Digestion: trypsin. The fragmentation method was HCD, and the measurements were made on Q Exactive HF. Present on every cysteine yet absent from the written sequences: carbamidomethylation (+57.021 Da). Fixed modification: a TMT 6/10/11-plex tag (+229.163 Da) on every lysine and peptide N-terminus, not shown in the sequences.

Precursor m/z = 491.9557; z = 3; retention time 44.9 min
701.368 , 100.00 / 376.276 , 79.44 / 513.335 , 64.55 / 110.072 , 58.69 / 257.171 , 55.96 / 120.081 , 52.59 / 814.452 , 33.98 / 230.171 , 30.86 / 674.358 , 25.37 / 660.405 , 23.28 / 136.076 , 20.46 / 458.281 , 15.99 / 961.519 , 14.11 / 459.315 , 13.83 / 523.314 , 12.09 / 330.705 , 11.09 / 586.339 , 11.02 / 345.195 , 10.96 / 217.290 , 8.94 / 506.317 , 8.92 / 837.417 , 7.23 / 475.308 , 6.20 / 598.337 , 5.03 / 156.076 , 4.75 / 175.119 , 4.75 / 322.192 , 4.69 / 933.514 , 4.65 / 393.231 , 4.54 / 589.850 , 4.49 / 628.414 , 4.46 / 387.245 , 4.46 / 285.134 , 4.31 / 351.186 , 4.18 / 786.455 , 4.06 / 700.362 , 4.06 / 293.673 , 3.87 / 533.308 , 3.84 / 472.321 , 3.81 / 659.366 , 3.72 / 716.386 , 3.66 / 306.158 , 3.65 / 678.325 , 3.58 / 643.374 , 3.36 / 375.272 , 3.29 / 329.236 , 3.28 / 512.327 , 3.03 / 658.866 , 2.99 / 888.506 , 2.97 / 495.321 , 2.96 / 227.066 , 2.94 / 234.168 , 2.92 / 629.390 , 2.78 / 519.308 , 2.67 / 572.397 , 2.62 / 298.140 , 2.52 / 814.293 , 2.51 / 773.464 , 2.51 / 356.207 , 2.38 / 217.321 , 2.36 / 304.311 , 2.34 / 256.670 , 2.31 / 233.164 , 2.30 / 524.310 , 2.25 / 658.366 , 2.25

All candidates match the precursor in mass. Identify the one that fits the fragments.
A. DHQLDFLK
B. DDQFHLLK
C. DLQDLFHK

The answer is C. Matched b and y ions per candidate: 2 for A, 2 for B and 12 for C.

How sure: 99%
What each peak is:
ion	m/z
y1	376.276
y2	513.335
y2++	257.171
y3	660.405
y3++	330.705
y4++	387.245
b1	345.195
b2	458.281
b3	586.339
b4	701.368
b5	814.452
b6	961.519
y2-H2O	495.321
y3-NH3	643.374
y3-NH3++	322.192
a5	786.455
internal FH	285.134
Imm-H	110.072
Imm-F	120.081
intact tag	230.171